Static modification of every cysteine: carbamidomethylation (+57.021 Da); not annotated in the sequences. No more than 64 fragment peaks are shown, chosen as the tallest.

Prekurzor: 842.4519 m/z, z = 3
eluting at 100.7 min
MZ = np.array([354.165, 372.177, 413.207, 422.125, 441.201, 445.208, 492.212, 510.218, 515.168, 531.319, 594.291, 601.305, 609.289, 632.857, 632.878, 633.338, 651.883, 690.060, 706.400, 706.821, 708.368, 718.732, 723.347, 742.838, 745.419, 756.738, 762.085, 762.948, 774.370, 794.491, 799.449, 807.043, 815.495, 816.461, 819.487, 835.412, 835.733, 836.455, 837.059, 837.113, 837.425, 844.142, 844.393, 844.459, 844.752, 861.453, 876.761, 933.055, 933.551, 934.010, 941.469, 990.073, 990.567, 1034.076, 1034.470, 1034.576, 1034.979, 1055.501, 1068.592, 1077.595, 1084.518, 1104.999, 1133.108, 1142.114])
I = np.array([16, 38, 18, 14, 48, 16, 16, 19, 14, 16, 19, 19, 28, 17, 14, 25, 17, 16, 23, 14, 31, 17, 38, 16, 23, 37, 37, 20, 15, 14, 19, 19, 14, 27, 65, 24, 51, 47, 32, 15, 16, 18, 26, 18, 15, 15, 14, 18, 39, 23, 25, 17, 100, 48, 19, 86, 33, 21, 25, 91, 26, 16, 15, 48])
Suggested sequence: EIESSN(+0.98)GGIILFIDEIHLVLGAGK
Confidence in the match: high, 85%
Next best: another sequence or form - very low, 15%
PTMs: deamidation on N6 | Formula: C114H185N27O37 | Calculated mass: 2524.3425 Da | Mass error: -3.4 ppm | Intensity explained: 45% | Bond coverage: 10 of 23 | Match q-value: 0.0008 | Order not fixed by the main ion series: E1-I2, G7-I9, I13-I16, H17-K24
Peak assignments:
ion	m/z
y19^2	990.567
y21^2	1077.595
y20^2 iso1	1034.576
y15^2	819.487
y20^2	1034.076
b4-H2O	441.201
y22^2	1142.114
parent-H2O^3	836.455
y18^2 iso1	933.551
b3	372.177
y21-H2O^2	1068.592
y13^2	706.400
y14^2	762.948
y18^2	933.055
y21^3	718.732
y12^2	632.857
b3-H2O	354.165
y22-H2O^2	1133.108
y8	794.491

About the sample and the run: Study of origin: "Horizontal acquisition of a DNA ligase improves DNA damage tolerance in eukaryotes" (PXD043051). Material from Adineta vaga was analysed. Sample conditions: material: whole animal soluble protein extract. Digestion was done with trypsin. MS/MS acquired on timsTOF Pro.